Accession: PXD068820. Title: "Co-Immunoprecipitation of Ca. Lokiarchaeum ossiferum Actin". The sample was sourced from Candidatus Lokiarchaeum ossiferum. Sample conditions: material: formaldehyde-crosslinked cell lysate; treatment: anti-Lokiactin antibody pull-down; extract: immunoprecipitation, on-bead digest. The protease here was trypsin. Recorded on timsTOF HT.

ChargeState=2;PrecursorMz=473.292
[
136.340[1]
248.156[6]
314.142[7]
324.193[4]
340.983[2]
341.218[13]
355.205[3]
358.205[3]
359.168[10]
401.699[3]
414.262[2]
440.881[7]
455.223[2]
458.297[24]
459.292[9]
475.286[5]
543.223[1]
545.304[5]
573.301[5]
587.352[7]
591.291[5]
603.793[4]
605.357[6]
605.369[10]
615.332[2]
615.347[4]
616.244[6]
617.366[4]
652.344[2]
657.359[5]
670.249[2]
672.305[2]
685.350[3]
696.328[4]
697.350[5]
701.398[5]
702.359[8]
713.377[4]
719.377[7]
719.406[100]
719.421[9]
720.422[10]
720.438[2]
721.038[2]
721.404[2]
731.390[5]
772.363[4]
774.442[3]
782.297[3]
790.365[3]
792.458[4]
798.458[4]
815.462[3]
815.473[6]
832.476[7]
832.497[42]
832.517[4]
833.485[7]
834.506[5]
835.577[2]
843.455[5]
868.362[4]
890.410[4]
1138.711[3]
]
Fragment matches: y2+ at 248.156, b3-NH3+ at 324.193, b3+ at 341.218, y4+ at 458.297, y5-H2O+ at 587.352, y5+ at 605.369, y6-H2O+ at 701.398, y6+ at 719.406, y7-NH3+ at 815.462, y7+ at 832.497
Likeliest peptide: LLNFPITK, 0.99
Formula: C46H76N10O11
Cleavages seen: 5 of 7
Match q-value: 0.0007
Protein match: VCP-like ATPase (NEF87_004010, A0ABY6HW16)
Observed mass: 944.569 Da
Order taken from the database: P5-I6, T7-K8